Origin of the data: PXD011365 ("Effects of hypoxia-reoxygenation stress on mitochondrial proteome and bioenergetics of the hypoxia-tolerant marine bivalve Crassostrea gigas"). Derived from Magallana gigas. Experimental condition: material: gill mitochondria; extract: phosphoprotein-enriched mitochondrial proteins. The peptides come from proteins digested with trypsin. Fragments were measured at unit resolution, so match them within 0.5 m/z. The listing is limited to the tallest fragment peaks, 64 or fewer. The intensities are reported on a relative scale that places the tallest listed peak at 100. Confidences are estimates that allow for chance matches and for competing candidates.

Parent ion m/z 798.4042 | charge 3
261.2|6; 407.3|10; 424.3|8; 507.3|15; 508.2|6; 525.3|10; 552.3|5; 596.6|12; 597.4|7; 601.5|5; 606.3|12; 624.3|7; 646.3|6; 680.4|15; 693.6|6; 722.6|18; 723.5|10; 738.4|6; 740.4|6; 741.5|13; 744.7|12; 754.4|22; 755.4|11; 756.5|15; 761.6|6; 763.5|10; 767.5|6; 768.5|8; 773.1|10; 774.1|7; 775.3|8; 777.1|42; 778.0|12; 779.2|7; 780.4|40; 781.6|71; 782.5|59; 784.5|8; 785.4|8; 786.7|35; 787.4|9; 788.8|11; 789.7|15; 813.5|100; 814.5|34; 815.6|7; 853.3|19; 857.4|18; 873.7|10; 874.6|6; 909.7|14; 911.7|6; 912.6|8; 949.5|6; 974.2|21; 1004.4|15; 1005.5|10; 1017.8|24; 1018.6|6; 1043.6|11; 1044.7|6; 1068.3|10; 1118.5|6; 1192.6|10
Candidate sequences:
#1 GSNTSELIFEDC[Carbamidomethyl]KVPVSNVLGK - 0.90
PTMs: carbamidomethylation on C12
Share of listed intensity explained: 28%
Backbone bonds with an ion: 8 of 21
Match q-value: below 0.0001
Measured neutral mass: 2392.191 Da
Fragment assignments: 813.5 is y8 | 407.3 is y8²⁺ | 912.6 is y9 | 853.3 is y15²⁺ | 909.7 is y16²⁺ | 974.2 is y17²⁺ | 1017.8 is y18²⁺ | 1068.3 is y19²⁺ | 949.5 is b9 | 741.5 is b13²⁺ | 784.5 is b8-H2O | 814.5 is y8 iso1